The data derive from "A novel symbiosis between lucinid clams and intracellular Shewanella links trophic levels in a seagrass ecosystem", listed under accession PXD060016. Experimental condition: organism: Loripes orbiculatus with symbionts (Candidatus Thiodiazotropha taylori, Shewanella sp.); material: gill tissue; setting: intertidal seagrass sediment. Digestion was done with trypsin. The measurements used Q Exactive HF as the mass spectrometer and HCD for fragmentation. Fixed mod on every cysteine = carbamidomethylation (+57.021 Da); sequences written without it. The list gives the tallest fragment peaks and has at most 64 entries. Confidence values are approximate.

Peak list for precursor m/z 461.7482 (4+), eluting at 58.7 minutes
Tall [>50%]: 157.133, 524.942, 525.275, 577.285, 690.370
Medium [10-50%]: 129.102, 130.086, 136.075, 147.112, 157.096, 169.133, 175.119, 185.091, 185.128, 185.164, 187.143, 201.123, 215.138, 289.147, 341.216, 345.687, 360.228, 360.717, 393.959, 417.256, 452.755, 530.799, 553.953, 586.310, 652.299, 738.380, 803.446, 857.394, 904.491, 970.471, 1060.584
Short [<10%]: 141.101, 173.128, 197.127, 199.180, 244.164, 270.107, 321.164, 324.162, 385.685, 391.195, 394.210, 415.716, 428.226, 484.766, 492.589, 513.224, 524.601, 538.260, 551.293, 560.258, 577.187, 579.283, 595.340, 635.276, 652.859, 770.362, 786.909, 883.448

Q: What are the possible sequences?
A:
1) ALSPGDDKGVTLLCGGKR (99%)

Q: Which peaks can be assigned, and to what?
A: internal-GV-CO 129.102, internal-GV 157.096, a2 157.133, internal-LS-CO 173.128, y1 175.119, internal-SP 185.091, b2 185.128, internal-TL-CO 187.143, internal-TL-H2O 197.127, internal-LS 201.123, internal-TL 215.138, a3 244.164, internal-PGD 270.107, y5^2 289.147, y6^2 345.687, y15^4 393.959, y15^4 isotope 394.210, y16^4 415.716, y4 417.256, y8^2 452.755, y14^3 492.589, y15^3 524.942, y15^3 isotope 525.275, y10^2 530.799, y16^3 553.953, y5-NH3 560.258, y5 577.285, y6 690.370, y14^2 738.380, y15^2 786.909, y7 803.446, y10 1060.584